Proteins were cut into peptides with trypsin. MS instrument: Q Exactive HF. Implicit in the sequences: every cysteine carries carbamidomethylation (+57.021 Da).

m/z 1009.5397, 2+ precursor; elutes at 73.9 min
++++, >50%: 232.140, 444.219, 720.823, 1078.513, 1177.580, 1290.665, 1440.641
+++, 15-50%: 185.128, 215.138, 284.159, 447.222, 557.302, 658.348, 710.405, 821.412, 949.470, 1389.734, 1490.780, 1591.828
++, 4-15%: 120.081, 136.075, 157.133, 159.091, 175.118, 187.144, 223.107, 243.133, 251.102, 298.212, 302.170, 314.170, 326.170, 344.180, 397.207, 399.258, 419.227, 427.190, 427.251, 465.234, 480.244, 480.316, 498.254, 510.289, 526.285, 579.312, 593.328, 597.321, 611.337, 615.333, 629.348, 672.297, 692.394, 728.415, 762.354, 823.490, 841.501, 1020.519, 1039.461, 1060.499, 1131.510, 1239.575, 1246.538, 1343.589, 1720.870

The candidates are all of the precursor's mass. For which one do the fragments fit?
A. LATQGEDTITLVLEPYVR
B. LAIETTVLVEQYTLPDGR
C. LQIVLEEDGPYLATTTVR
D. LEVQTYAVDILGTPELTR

LAIETTVLVEQYTLPDGR, labeled B. Number of matched b and y ions: 2 for A, 20 for B, 2 for C and 2 for D.

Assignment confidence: very strong, 99%
Annotated peaks: 136.075 -> Y immonium | 157.133 -> a2 | 175.118 -> y1 | 185.128 -> b2 | 187.144 -> internal-TL-CO | 215.138 -> internal-TL | 232.140 -> y2 | 243.133 -> internal-IE | 284.159 -> internal-TTV-H2O | 298.212 -> b3 | 302.170 -> internal-TTV | 314.170 -> internal-AIE | 326.170 -> internal-LPD | 344.180 -> internal-IET | 399.258 -> a4 | 427.190 -> y4-NH3 | 427.251 -> b4 | 444.219 -> y4 | 510.289 -> b5-H2O | 557.302 -> y5 | 611.337 -> b6-H2O | 629.348 -> b6 | 658.348 -> y6 | 710.405 -> b7-H2O | 728.415 -> b7 | 821.412 -> y7 | 823.490 -> b8-H2O | 841.501 -> b8 | 949.470 -> y8 | 1060.499 -> y9-H2O | 1078.513 -> y9 | 1177.580 -> y10 | 1290.665 -> y11 | 1389.734 -> y12 | 1490.780 -> y13 | 1591.828 -> y14 | 1720.870 -> y15